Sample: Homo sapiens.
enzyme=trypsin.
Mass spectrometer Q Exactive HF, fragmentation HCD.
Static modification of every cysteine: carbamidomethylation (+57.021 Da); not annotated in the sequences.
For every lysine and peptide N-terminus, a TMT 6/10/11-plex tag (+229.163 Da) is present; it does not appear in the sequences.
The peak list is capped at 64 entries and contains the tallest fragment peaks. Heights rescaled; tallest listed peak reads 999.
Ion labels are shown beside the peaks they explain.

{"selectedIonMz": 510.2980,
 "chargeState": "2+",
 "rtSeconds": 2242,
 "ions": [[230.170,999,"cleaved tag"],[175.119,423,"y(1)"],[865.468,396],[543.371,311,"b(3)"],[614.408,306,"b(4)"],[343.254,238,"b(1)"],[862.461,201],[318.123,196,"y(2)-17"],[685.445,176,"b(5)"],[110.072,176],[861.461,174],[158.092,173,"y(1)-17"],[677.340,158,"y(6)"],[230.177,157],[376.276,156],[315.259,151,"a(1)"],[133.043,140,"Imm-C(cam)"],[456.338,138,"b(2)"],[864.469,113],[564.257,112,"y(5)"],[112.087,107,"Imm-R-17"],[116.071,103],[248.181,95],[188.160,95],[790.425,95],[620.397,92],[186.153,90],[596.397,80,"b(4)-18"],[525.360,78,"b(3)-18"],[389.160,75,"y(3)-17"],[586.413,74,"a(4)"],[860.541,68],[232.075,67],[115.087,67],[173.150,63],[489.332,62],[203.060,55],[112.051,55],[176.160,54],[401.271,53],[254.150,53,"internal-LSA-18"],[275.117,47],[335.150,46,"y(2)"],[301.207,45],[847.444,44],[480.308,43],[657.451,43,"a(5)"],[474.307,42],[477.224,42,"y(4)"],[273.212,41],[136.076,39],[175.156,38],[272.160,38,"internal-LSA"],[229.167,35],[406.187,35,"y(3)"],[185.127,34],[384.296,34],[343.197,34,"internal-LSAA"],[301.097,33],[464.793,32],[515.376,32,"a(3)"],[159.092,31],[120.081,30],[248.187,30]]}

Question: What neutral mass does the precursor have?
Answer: (m/z − 1.00728) × 2 = 1018.581 Da.

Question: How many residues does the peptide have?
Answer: 7 amino acid residues.

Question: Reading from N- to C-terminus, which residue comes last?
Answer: That is arginine (R).

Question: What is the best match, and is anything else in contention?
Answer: LLSAACR
How sure: 99%

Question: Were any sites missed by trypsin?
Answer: It has none.

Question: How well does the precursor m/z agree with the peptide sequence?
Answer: Calc. m/z 510.2971, error +1.8 ppm.

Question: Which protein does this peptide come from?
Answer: UDP-GlcNAc:betaGal beta-1,3-N-acetylglucosaminyltransferase 8 (B3GNT8, Q7Z7M8), residues 119 to 125 (shared; other genes: 1).

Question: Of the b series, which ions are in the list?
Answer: b1, b2, b3, b4 and b5.